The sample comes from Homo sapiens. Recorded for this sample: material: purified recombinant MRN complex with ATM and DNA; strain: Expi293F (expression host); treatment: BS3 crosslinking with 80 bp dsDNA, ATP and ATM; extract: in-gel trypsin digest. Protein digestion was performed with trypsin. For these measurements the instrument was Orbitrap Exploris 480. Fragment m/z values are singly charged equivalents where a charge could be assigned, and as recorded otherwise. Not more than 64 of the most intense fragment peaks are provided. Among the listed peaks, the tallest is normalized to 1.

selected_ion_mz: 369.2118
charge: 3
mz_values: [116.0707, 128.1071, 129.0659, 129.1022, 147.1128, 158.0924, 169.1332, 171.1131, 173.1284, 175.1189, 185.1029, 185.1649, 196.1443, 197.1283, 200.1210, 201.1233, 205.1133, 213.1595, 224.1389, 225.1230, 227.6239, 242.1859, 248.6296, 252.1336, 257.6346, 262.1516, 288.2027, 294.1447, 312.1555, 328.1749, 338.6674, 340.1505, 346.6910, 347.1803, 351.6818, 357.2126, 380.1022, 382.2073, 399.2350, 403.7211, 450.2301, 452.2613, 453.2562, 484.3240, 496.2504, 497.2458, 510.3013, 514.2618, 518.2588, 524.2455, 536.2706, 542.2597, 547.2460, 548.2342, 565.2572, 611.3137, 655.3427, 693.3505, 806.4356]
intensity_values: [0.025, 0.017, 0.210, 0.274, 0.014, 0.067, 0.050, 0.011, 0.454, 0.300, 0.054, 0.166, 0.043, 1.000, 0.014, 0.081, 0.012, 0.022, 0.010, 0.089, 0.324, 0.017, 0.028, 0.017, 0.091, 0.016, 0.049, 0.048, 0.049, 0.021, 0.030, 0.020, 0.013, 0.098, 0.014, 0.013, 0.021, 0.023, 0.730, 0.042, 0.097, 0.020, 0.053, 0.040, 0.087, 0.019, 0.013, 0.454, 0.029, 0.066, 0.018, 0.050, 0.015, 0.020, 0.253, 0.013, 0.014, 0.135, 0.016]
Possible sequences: {"SLVIKN[Deamidated]STSR": "near certain"}
PTMs: deamidation on N6; Calculated mass: 1104.6139 Da; Intensity explained: 28%; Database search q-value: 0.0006; Species: Homo sapiens; Residues whose order the peaks leave open: S1-L2, S7-T8
Identified fragments:
y1-NH3: 158.0924
a2: 173.1284
y1: 175.1189
b2: 201.1233
y2: 262.1516
y6-NH3²⁺: 338.6674
y6²⁺: 347.1803
IKN[Deamidated] internal: 357.2126
y7²⁺: 403.7211
y4: 450.2301
y8²⁺: 453.2562
y5-H2O: 547.2460
y5-NH3: 548.2342
y5: 565.2572
y6: 693.3505
y7: 806.4356